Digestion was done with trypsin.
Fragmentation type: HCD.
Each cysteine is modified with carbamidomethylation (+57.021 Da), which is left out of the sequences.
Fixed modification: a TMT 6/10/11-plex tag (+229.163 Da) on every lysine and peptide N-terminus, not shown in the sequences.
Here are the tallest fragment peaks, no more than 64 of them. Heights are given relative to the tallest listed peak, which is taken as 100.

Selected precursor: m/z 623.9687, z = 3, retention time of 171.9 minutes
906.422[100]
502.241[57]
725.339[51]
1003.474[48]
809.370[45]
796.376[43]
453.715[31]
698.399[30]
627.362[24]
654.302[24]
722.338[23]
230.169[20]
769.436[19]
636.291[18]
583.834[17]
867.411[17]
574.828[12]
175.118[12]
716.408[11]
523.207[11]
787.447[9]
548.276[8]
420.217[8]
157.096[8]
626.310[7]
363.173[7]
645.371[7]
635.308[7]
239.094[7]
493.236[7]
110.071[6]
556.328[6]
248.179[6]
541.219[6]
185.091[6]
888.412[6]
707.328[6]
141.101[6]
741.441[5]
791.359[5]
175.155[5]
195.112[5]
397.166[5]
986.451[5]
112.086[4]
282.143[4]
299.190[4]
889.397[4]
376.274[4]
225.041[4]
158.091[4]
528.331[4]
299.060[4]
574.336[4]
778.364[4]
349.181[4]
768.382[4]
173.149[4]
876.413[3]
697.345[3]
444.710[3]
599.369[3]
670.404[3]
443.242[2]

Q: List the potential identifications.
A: S(ph)GSLAAAPPSSSQASSR
Assignment confidence: 0.99

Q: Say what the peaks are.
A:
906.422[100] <y9>
502.241[57] <y10²⁺>
725.339[51] <b5>
1003.474[48] <y10>
809.370[45] <y8>
796.376[43] <b6>
453.715[31] <y9²⁺>
698.399[30] <b6-H3PO4>
627.362[24] <b5-H3PO4>
654.302[24] <b4>
722.338[23] <y7>
230.169[20] <intact tag>
769.436[19] <b7-H3PO4>
636.291[18] <b4-H2O>
583.834[17] <none>
867.411[17] <b7>
574.828[12] <none>
175.118[12] <y1>
716.408[11] <none>
523.207[11] <b3-H2O>
787.447[9] <none>
548.276[8] <y5>
420.217[8] <y4>
157.096[8] <internal-PS-CO>
626.310[7] <a4>
363.173[7] <none>
645.371[7] <none>
635.308[7] <y6>
239.094[7] <none>
493.236[7] <y10-H2O²⁺>
110.071[6] <none>
556.328[6] <b4-H3PO4>
248.179[6] <none>
541.219[6] <b3>
185.091[6] <internal-PS>
888.412[6] <y9-H2O>
707.328[6] <b5-H2O>
141.101[6] <none>
741.441[5] <none>
791.359[5] <y8-H2O>
175.155[5] <none>
195.112[5] <internal-PP>
397.166[5] <b1>
986.451[5] <y10-NH3>
112.086[4] <imm. R-NH3>
282.143[4] <internal-PPS>
299.190[4] <none>
889.397[4] <y9-NH3>
376.274[4] <none>
225.041[4] <none>
158.091[4] <y1-NH3>
528.331[4] <none>
299.060[4] <none>
574.336[4] <none>
778.364[4] <b6-H2O>
349.181[4] <y3>
768.382[4] <a6>
173.149[4] <none>
876.413[3] <none>
697.345[3] <a5>
444.710[3] <y9-H2O²⁺>
599.369[3] <none>
670.404[3] <none>
443.242[2] <b3-H3PO4>

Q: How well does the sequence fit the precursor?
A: A theoretical m/z of 623.9684 puts the error at +0.6 ppm.

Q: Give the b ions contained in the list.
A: b1, b3, b4, b5, b6 and b7.